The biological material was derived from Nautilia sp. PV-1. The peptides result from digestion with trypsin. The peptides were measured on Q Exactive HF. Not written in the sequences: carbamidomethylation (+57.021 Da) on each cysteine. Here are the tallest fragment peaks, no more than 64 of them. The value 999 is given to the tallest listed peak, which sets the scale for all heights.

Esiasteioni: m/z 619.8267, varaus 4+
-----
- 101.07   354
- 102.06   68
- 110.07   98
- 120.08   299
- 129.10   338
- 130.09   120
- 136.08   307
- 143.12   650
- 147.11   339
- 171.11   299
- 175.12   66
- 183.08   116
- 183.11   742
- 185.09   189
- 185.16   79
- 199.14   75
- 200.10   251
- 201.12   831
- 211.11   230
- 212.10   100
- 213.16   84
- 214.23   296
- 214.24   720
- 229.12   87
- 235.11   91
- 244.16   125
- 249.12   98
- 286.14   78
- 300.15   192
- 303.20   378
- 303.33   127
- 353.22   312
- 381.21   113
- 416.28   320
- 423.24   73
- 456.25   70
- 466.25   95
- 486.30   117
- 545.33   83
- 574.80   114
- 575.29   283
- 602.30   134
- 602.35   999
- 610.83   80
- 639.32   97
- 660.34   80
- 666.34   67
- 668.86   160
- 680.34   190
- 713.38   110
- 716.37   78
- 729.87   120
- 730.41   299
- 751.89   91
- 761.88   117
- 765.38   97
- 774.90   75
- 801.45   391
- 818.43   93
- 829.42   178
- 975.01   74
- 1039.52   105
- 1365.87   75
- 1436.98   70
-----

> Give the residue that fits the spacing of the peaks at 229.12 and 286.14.
The spacing comes out at 57.02. That corresponds to glycine (G), residue mass 57.02.

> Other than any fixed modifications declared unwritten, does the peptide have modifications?
No, nothing to report.

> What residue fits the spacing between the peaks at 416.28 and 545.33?
The match is glutamate (E): gap 129.05, residue mass 129.04.

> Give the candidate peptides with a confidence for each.
EVGLETFVVHHEVAQAQGEIGVK
How sure: 99%
Also possible: none close

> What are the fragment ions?
147.11 = y1+, 303.20 = y3+, 416.28 = y4+, 545.33 = y5+, 602.35 = y6+, 730.41 = y7+, 801.45 = y8+, 751.89 = y14++, 975.01 = y18++, 229.12 = b2+, 286.14 = b3+, 129.10 = y1-H2O+, 130.09 = y1-NH3+, 713.38 = y7-NH3+, 456.25 = y9-H2O++, 211.11 = b2-H2O+, 381.21 = b4-H2O+, 680.34 = b12-H2O++, 729.87 = b13-H2O++, 765.38 = b14-H2O++, 829.42 = b15-H2O++, 102.06 = a1+, 201.12 = a2+, 143.12 = internal GL-CO, 171.11 = internal GL, 199.14 = internal VV, 200.10 = internal AQ, 249.12 = internal TF, 300.15 = internal GLE, 101.07 = imm. Q, 110.07 = imm. H, 120.08 = imm. F

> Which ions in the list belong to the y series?
y1, y3, y4, y5, y6, y7, y8, y14 and y18.

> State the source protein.
Glutamine synthetase (glnA, B9L8G1, Nautilia profundicola), residues 204 to 226.

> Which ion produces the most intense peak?
m/z 602.35: y6+, the last 6 residues (GEIGVK), charge 1+.

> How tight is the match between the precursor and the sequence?
Theory gives m/z 619.8262; the error is then +0.8 ppm.